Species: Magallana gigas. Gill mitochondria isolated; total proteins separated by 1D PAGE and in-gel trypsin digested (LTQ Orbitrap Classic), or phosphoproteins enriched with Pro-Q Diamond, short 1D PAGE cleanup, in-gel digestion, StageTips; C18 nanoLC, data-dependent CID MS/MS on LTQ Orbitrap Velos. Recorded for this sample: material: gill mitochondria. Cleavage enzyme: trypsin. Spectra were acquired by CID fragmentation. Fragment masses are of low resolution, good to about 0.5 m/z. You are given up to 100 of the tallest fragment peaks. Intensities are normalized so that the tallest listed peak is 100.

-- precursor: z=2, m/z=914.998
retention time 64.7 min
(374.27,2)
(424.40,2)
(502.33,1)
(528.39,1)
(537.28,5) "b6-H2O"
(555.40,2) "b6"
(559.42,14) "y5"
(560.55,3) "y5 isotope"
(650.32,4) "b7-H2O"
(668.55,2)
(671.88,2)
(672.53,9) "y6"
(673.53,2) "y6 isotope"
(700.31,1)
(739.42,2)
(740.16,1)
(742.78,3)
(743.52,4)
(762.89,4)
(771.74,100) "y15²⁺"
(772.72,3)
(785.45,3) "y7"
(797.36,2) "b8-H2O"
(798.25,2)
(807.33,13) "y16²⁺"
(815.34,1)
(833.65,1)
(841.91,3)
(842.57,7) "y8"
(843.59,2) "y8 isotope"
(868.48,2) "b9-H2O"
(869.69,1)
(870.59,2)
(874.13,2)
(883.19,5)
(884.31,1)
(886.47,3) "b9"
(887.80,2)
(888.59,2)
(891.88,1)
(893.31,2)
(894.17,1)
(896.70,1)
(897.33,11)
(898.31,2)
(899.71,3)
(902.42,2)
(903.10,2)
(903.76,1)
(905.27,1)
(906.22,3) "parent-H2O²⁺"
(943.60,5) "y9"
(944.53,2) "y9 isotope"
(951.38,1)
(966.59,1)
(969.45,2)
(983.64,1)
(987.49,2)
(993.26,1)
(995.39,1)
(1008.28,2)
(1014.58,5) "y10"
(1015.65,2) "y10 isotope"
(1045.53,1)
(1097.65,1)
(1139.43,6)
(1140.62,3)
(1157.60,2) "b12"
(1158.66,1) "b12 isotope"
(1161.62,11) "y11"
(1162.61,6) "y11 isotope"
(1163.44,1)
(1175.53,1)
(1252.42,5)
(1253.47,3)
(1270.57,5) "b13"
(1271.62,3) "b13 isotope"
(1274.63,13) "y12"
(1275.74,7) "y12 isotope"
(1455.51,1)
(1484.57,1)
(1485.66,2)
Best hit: ESAPGIIM[Oxidation]ATGIIGQNLK
Match confidence: firm, 99%
PTMs: oxidation on M8; Chemical formula: C79H137N21O26S; Matched intensity: 68%; Backbone bonds with an ion: 10 of 17; Stretches of unproven order: E1-S2, P4-I6, G14-K18